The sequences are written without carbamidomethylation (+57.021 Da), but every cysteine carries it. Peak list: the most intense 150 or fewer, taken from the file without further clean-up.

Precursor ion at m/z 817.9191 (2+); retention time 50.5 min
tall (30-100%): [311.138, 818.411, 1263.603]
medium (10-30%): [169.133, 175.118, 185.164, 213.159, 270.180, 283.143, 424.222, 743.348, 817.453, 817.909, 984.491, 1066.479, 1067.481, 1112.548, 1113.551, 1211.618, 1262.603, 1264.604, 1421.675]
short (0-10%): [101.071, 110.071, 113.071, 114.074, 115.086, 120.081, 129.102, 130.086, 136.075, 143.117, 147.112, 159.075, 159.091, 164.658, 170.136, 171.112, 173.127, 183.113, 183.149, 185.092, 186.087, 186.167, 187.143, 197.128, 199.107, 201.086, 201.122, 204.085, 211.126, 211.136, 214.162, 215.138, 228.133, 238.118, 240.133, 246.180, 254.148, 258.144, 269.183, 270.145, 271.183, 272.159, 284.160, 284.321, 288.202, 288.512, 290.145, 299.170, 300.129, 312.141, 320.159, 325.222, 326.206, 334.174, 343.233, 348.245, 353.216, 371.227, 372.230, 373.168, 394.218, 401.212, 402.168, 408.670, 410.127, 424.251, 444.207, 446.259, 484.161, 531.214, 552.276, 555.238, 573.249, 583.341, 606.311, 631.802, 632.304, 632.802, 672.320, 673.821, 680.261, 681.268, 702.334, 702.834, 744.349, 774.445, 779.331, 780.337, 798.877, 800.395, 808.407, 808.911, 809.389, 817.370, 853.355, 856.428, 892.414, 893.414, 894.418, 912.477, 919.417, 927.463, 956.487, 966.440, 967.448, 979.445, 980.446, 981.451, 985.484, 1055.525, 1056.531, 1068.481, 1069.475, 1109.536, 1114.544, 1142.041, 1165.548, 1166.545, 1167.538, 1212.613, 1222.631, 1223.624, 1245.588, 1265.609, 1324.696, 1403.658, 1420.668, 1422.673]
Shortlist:
- YFIVGAGAIGCEHLK (prob. 99%)
Modifications: only the fixed ones
Formula: C75H115N19O20S
Monoisotopic mass: 1633.8286 Da
Matched intensity: 25%
Bond coverage: 10 of 14
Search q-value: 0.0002
Observed mass: 1633.824 Da
Stretches of unproven order: Y1-F2, G10-C11, E12-L14
Peak annotations:
- imm H, 110.071
- imm F, 120.081
- y1-18, 129.102
- y1-17, 130.086
- imm Y, 136.075
- y1, 147.112
- int(GAG), 186.087
- int(VGA), 228.133
- int(IVG), 270.180
- int(IVG) iso1, 271.183
- a2, 283.143
- int(GAIG), 299.170
- b2, 311.138
- b2 iso1, 312.141
- b3, 424.222
- int(GCEH), 484.161
- y12^2, 606.311
- y6, 743.348
- y6 iso1, 744.349
- y7, 856.428
- y8, 927.463
- y9, 984.491
- y10, 1055.525
- y10 iso1, 1056.531
- b11, 1109.536
- y11, 1112.548
- y11 iso1, 1113.551
- y12, 1211.618
- y12 iso1, 1212.613
- y13, 1324.696

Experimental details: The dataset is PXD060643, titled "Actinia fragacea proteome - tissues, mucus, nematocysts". Sample species: Actinia fragacea. Recorded for this sample: material: nematocysts; extract: SDT buffer protein extract, trypsin digest. Enzymatic digestion was performed using trypsin. Mass spectrometer: Q Exactive HF.